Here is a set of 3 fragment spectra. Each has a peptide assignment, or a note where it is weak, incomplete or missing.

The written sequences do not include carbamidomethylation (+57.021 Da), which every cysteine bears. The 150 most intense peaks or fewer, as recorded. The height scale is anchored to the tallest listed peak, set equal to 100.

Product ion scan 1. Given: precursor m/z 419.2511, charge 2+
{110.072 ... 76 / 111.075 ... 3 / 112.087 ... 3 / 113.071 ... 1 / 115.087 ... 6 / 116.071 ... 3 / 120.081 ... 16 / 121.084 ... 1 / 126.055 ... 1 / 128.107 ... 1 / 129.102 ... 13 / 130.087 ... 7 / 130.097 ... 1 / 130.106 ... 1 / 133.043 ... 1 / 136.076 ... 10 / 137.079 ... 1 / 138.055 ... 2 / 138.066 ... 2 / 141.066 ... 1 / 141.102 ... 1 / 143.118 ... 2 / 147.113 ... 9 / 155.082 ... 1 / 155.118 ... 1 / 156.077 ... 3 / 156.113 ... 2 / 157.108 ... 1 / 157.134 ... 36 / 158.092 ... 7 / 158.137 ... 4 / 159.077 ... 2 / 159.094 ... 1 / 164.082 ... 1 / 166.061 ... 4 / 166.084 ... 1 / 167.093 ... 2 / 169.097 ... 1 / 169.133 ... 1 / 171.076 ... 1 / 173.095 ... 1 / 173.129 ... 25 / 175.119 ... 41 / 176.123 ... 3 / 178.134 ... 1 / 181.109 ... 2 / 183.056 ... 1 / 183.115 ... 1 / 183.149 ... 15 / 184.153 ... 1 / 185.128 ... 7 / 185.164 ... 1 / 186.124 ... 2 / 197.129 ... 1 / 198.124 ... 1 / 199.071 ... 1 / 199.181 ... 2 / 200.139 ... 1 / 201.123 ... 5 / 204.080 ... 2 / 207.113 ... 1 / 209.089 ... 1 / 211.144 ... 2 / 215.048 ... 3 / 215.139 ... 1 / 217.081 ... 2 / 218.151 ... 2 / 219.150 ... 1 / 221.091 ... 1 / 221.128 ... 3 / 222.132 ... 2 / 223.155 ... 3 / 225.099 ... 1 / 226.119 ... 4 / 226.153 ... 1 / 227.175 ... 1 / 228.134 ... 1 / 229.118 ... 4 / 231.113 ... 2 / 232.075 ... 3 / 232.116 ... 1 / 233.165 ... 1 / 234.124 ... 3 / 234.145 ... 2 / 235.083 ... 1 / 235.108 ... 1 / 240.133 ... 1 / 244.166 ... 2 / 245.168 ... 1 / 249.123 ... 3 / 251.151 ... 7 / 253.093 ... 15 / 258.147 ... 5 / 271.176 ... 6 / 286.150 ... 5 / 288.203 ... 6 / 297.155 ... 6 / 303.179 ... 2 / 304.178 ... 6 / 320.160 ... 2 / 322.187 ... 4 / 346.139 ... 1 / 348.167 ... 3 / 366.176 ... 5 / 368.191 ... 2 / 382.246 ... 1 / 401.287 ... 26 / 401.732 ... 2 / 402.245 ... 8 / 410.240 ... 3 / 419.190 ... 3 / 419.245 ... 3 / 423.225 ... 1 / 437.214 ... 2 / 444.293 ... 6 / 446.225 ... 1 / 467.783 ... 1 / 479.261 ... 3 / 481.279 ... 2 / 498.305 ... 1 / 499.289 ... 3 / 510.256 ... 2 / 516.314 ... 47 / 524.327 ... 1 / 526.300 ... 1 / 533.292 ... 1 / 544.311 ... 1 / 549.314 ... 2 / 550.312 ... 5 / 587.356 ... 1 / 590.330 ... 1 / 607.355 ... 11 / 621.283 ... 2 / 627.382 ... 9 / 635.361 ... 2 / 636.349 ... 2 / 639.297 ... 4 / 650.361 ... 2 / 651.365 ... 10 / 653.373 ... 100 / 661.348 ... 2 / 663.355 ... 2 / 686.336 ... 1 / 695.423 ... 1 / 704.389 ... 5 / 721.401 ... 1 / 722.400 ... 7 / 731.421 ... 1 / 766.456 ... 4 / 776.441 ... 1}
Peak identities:
| m/z | ion |
|---|---|
| 175.119 | y(1) +R |
| 288.203 | y(2) +L |
| 401.287 | y(3) +L |
| 516.314 | y(4) +D |
| 653.373 | y(5) +H |
| 766.456 | y(6) +L |
| 185.128 | b(2) +AL |
| 322.187 | b(3) +H |
| 437.214 | b(4) +D |
| 157.108 | y(1)-H2O |
| 158.092 | y(1)-NH3 |
| 271.176 | y(2)-NH3 |
| 498.305 | y(4)-H2O |
| 499.289 | y(4)-NH3 |
| 635.361 | y(5)-H2O |
| 636.349 | y(5)-NH3 |
| 304.178 | b(3)-H2O |
| 157.134 | a(2) |
| 199.181 | internal LL-CO |
| 201.123 | internal DL-CO |
| 223.155 | internal LH-CO |
| 225.099 | internal HD-CO |
| 227.175 | internal LL |
| 229.118 | internal DL |
| 251.151 | internal LH |
| 253.093 | internal HD |
| 366.176 | internal LHD |
| 479.261 | internal LHDL |
| 110.072 | imm(H) |
| 112.087 | imm(R-NH3) |
| 111.075 | imm(H) 13C |
| 158.137 | a(2) 13C |
| 159.094 | y(1)-NH3 13C |
| 176.123 | y(1) 13C |
Top candidate: ALHDLLR, 95%
Calculated monoisotopic mass: 836.4868 Da; Intensity explained: 57%; Order not fixed by the main ion series: none

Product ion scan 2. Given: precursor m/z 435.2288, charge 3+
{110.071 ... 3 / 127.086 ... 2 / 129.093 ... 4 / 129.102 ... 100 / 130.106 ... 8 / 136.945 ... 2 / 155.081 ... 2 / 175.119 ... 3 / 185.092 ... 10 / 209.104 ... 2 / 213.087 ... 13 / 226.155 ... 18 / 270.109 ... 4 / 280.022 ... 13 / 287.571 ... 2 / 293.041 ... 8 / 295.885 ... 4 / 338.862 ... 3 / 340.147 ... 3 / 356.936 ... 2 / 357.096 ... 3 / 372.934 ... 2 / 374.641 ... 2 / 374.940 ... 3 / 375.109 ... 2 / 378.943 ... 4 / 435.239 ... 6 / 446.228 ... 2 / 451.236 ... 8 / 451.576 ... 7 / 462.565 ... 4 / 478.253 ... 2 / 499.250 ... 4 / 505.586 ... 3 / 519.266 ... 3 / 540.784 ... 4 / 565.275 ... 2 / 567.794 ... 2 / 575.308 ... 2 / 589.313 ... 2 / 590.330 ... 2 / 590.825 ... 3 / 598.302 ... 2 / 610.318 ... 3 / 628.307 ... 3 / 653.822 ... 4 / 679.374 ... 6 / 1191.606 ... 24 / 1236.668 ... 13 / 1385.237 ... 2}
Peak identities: -
Top candidate: not identified

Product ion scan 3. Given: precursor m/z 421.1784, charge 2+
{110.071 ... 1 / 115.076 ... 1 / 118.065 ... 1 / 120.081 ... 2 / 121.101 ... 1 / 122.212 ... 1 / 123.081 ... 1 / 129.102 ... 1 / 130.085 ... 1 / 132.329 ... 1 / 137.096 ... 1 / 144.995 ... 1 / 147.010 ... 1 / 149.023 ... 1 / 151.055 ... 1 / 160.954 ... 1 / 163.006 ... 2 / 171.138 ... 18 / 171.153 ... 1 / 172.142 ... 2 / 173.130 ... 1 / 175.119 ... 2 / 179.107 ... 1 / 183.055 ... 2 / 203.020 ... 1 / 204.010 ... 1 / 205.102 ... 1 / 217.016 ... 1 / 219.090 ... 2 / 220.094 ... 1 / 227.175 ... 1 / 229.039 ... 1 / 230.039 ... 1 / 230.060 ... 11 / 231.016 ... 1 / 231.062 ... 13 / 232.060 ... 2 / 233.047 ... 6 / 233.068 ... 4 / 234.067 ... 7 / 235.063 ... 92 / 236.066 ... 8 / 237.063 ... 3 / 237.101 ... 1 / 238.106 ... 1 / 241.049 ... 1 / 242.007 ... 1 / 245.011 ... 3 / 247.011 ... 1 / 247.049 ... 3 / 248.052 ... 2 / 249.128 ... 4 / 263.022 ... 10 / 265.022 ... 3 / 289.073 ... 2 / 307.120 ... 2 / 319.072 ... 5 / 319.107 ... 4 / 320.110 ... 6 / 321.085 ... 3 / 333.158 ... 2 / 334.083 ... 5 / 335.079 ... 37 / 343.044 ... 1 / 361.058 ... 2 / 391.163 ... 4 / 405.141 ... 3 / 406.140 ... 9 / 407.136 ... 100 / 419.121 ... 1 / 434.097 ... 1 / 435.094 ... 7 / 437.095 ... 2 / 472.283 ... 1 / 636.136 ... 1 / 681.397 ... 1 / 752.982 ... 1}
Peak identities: -
Top candidate: unidentified

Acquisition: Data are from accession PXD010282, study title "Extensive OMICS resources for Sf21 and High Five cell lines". Species listed for the study: Spodoptera frugiperda and Trichoplusia ni. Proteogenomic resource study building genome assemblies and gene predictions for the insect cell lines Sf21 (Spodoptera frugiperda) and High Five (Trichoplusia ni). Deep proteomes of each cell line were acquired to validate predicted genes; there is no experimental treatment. Protease used: trypsin. Peaks come from MaxQuant's processed lists, in which most multiply charged fragments are given as 1+.